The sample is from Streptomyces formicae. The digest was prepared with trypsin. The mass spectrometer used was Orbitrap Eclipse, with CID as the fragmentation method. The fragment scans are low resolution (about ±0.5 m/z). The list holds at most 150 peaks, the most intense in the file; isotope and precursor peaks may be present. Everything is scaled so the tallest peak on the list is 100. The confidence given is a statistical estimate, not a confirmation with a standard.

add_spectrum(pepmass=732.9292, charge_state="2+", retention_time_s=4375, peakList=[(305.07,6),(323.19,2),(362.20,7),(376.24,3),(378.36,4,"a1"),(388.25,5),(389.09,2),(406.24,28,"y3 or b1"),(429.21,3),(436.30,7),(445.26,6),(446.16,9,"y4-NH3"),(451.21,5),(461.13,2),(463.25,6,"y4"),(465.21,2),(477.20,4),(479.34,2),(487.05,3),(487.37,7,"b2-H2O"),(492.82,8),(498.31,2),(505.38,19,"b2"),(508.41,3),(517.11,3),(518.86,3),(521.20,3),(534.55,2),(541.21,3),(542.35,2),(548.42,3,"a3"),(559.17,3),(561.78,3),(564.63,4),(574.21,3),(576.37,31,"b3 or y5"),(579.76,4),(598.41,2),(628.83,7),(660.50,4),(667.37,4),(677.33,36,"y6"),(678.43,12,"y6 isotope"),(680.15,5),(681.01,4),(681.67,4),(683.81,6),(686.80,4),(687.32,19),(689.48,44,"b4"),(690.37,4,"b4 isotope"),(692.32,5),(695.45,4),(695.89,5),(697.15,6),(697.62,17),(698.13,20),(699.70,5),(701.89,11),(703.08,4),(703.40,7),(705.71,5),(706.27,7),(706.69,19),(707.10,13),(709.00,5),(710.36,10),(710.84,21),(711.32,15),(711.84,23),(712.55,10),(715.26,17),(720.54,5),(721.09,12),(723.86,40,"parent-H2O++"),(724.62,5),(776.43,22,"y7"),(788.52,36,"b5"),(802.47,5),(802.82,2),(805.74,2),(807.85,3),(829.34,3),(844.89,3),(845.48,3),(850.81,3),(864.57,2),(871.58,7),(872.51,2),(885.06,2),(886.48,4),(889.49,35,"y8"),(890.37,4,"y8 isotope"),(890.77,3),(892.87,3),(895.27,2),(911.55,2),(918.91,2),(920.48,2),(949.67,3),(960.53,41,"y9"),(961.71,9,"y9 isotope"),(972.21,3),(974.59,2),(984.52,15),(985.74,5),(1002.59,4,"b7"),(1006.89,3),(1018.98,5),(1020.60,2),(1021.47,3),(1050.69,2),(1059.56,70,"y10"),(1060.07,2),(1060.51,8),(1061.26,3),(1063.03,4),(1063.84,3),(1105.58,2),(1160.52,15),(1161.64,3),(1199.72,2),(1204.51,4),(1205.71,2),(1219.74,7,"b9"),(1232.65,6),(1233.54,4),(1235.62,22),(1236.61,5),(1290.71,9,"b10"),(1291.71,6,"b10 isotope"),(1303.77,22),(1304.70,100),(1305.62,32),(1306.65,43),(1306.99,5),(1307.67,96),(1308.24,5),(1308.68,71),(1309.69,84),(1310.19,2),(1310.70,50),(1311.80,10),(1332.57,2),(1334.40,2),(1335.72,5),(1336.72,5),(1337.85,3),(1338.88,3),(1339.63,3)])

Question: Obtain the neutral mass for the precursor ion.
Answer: Multiplying (m/z − 1.00728) by 2 gives a neutral mass of 1463.844 Da.

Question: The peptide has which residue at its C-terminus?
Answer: It is arginine (R).

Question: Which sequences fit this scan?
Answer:
  (+304.21)-TVALVTLGC(+57.02)AR, 99%